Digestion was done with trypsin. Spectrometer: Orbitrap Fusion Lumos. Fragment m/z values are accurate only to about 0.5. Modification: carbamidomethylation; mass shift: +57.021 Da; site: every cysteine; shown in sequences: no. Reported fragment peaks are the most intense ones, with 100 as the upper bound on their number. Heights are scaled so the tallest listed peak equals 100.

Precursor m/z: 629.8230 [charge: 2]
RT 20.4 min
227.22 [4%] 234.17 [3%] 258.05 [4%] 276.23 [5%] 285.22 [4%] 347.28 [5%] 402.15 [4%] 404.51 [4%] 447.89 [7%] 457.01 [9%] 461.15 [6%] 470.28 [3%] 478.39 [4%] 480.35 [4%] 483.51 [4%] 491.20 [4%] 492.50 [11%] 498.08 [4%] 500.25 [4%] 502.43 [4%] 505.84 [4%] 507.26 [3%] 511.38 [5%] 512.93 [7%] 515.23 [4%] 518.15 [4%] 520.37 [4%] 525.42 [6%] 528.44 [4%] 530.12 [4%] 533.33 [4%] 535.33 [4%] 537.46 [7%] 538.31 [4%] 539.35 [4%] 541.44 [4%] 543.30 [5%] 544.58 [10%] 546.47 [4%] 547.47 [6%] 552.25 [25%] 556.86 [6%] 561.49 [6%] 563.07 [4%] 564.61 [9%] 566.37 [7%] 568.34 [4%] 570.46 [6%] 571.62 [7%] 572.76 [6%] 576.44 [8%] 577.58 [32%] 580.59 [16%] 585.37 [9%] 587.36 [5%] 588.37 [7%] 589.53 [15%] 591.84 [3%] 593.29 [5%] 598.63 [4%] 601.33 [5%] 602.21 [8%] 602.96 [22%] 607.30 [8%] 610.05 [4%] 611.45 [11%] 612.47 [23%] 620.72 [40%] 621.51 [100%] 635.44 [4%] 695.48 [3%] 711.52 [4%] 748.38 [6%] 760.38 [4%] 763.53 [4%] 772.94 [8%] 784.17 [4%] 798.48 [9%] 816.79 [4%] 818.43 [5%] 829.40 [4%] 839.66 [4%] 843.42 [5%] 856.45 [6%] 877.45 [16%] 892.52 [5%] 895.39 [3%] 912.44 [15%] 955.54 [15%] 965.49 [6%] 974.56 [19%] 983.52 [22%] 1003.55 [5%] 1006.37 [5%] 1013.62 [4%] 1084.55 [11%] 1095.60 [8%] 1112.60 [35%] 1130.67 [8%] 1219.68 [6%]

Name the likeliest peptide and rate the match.
QRPELSSNAEK
Match confidence: 0.99

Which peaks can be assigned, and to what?
276.23 (y2 +EK); 347.28 (y3 +A); 635.44 (y6 +SSN); 748.38 (y7 +L); 877.45 (y8 +E); 974.56 (y9 +P); 1130.67 (y10 +R); 285.22 (b2 +QR); 511.38 (b4 +PE); 711.52 (b6 +LS); 798.48 (b7 +S); 912.44 (b8 +N); 457.01 (b8(2+)); 983.52 (b9 +A); 492.50 (b9(2+)); 1112.60 (b10 +E); 965.49 (b9-H2O); 1095.60 (b10-NH3); 955.54 (a9); 1084.55 (a10); 620.72 (precursor-H2O(2+))

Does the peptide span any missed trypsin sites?
No, none.

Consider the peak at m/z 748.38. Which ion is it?
The annotation at m/z 748.38 is y7, which stands for the last 7 residues (LSSNAEK), charge 1+.